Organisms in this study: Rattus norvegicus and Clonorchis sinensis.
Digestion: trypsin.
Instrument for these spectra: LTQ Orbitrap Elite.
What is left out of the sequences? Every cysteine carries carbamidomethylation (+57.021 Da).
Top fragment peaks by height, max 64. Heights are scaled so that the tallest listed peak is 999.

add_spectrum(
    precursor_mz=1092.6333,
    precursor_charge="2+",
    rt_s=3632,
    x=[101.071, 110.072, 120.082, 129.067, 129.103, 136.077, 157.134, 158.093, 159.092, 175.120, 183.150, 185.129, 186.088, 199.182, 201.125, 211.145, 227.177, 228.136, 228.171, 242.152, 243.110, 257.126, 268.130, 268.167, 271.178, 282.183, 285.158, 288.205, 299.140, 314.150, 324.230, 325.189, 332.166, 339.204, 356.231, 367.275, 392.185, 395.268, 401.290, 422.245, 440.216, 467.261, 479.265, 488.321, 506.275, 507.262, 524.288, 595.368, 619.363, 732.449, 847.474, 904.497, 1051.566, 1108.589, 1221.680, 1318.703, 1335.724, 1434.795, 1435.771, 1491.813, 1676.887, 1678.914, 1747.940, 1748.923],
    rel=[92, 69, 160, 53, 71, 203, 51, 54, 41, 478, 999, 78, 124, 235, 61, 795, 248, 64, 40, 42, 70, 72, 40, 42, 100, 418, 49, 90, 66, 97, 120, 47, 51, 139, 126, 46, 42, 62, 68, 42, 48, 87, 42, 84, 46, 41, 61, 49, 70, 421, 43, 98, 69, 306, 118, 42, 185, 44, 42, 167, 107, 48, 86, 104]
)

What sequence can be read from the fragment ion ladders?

Precursor: m/z 1092.6333; charge: 2+; neutral mass: 2183.252 Da.

y ladder (C-terminus first), start = water + proton (19.018):
y1 175.120: +156.102 = R
y2 288.205: +113.085 = L/I
y3 401.290: +113.085 = L/I
y4 488.321: +87.031 = S
y5 619.363: +131.042 = M
y6 732.449: +113.086 = L/I
y7 847.474: +115.025 = D
y8 904.497: +57.023 = G
y9 1051.566: +147.069 = F
y10 1108.589: +57.023 = G
y11 1221.680: +113.091 = L/I
y12 1335.724: +114.044 = N
y13 1434.795: +99.071 = V
y14 1491.813: +57.018 = G
y16 1676.887: +185.074 = a gap that fits A + N, or G + Q (order open)
y17 1747.940: +71.053 = A
Step from the last y ion to MH+: 436.32 = a gap of unknown composition

For the b series, read from the N-terminus and start from a proton (1.007):
b2 227.177: +226.170 = a gap consistent with L/I + L/I
b3 324.230: +97.053 = P

Joining the ladders at b 324.230 and y 1747.940: 113.10 = L/I

These singly charged ions give only part of the sequence: [gap 226.170]PLA[gap 185.074]GVNLGFGDLMSLLR. Any L could be I.

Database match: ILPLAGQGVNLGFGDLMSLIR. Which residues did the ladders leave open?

- IL: calculated 226.168, observed 226.170
- GQ: calculated 185.080, observed 185.074
The peptide's calculated mass is 2183.214 Da.

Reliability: firm, 99%
Interpreted peaks: y_1 175.120, y_2 288.205, y_3 401.290, y_4 488.321, y_5 619.363, y_6 732.449, y_7 847.474, y_8 904.497, y_9 1051.566, y_10 1108.589, y_11 1221.680, y_12 1335.724, y_13 1434.795, y_14 1491.813, y_16 1676.887, y_17 1747.940, b_2 227.177, b_3 324.230, y_1-17 158.093, y_2-17 271.178, y_12-17 1318.703, b_15-17 1435.771, b_17-18 1678.914, a_2 199.182, AG internal 129.067, LA-28 internal 157.134, LP-28 internal 183.150, LA internal 185.129, GQ internal 186.088, SL internal 201.125, LP internal 211.145, NL internal 228.136, LAG internal 242.152, GQG internal 243.110, AGQ internal 257.126, PLA internal 282.183, QGV internal 285.158, AGQG internal 314.150, LMS internal 332.166, PLAG internal 339.204, LPLA internal 395.268, PLAGQ internal 467.261, PLAGQG internal 524.288, immonium Q 101.071, immonium F 120.082